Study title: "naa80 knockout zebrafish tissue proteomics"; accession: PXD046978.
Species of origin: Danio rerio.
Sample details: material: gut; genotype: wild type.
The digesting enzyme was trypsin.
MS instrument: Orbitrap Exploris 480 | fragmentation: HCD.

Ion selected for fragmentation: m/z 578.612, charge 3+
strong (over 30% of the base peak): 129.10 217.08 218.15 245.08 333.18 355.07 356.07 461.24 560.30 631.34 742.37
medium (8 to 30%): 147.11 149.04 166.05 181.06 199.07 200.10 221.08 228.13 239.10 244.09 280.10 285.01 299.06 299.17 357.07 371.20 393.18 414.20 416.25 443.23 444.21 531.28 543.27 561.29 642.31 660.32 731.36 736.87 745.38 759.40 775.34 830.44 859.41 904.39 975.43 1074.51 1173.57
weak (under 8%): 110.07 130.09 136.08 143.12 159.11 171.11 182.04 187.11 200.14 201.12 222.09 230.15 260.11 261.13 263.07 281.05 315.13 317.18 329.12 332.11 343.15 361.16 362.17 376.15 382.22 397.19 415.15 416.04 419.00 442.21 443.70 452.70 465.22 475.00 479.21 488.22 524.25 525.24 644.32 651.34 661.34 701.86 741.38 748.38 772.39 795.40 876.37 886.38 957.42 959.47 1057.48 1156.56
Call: DESTKVDEAQAVQDAK
Conf.: 99%
Alternatives: none close
Molecular formula: C70H116N20O31 | Monoisotopic mass: 1732.8115 Da | Explained intensity: 65% | Bonds covered: 14 of 15 | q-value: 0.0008 | Source protein: Annexin A4 isoform X1 (anxa4, A0AC58GJ28) | Position in protein: 163-178 | Species: Danio rerio | Neutral mass: 1732.814 Da | Order not fixed by the main ion series: D1-E2
Interpreted peaks:
129.10,y1-H2O
130.09,y1-NH3
143.12,internal AV-CO
147.11,y1
171.11,internal AV
200.10,internal AQ
200.14,y2-H2O
201.12,y2-NH3
217.08,a2
218.15,y2
228.13,internal VQ
230.15,internal TK
244.09,internal QD
245.08,b2
299.17,internal QAV
315.13,internal QDA
317.18,internal STK
332.11,b3
333.18,y3
371.20,y7-H2O++
414.20,internal AVQD
415.15,b4-H2O
416.25,internal STKV
443.23,y4-H2O
443.70,b8-H2O++
444.21,y4-NH3
452.70,b8++
461.24,y4
479.21,b9-H2O++
488.22,b9++
543.27,y5-NH3
560.30,y5
631.34,y6
642.31,b6-H2O
651.34,y12++
660.32,b6
701.86,y13++
736.87,y14-NH3++
741.38,y7-H2O
742.37,y7-NH3
745.38,y14++
759.40,y7
775.34,b7
830.44,y8
886.38,b8-H2O
904.39,b8
957.42,b9-H2O
959.47,y9
975.43,b9
1057.48,y10-NH3
1074.51,y10
1156.56,y11-NH3
1173.57,y11